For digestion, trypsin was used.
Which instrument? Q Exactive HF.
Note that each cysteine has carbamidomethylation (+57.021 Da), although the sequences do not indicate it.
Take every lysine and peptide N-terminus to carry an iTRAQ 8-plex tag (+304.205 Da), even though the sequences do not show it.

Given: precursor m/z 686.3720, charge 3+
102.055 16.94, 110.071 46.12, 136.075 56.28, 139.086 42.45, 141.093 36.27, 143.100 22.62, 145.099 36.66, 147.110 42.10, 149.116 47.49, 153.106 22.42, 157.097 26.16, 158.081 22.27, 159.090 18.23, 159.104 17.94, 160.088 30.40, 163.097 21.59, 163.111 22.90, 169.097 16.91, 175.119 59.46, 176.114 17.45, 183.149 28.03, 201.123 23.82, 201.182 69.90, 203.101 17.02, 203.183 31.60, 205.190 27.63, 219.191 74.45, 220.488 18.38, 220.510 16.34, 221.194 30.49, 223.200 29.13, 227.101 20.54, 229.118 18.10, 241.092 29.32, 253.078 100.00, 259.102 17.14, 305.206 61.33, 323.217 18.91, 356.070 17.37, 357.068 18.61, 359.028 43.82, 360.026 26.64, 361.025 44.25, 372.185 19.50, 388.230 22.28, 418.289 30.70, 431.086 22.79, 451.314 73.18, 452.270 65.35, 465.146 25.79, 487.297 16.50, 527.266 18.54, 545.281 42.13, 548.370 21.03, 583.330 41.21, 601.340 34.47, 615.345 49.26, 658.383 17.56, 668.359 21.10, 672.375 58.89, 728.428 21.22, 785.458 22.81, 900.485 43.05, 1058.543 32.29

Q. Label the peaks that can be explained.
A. 175.12 (y1 +R), 388.23 (y3 +VN), 487.30 (y4 +V), 601.34 (y5 +N), 672.38 (y6 +A), 785.46 (y7 +I), 900.49 (y8 +D), 615.35 (b2 +FY), 728.43 (b3 +I), 1058.54 (b7), 102.06 (E immonium), 136.08 (Y immonium)

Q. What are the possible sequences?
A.
#1 FYISEGGVDIANVVNR (high)

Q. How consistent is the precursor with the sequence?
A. The error is +2.2 ppm, given a calculated m/z of 686.3705.